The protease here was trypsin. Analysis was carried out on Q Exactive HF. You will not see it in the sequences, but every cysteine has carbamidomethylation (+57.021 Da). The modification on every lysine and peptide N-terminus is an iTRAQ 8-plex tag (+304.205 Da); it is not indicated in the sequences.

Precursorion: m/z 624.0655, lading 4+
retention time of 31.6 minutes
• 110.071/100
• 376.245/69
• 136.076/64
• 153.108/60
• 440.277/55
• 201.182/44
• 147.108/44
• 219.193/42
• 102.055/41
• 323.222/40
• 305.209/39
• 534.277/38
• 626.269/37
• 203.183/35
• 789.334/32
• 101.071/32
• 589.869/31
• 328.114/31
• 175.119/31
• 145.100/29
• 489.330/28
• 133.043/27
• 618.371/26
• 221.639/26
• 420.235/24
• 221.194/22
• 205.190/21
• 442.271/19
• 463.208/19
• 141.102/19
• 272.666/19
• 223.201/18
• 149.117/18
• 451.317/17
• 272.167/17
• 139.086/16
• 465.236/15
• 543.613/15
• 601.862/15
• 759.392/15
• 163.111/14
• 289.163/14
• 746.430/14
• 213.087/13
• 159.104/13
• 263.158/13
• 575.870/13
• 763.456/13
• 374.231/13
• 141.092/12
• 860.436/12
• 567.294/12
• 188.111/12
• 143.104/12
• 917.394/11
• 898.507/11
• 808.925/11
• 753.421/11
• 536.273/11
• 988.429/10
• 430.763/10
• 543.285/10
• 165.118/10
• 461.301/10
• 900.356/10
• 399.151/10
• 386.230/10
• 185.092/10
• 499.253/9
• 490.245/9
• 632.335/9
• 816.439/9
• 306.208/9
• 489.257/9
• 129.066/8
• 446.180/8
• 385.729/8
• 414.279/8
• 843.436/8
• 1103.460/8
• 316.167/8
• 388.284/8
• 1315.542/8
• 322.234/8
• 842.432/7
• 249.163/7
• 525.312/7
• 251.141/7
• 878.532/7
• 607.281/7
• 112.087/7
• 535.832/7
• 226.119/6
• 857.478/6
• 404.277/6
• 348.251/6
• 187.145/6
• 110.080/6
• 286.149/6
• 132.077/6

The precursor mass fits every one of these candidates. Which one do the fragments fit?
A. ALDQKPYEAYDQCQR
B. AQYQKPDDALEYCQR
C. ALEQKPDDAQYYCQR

Selected: C, ALEQKPDDAQYYCQR.

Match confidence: high, 99%
Explained peaks: y1 = 175.12 | y3 = 463.21 | y4 = 626.27 | y5 = 789.33 | y6 = 917.39 | y7 = 988.43 | y8 = 1103.46 | y10 = 1315.54 | b1 = 376.25 | b2 = 489.33 | b3 = 618.37 | b4 = 746.43 | b5^2 = 589.87 | b8^2 = 753.42 | y2-NH3 = 286.15 | y3-NH3 = 446.18 | y6-NH3 = 900.36 | a1 = 348.25 | internal-PDD = 328.11 | internal-PDDA = 399.15 | imm(Q) = 101.07 | imm(E) = 102.06 | imm(R-NH3) = 112.09 | imm(C(cam)) = 133.04 | imm(Y) = 136.08 | whole tag = 305.21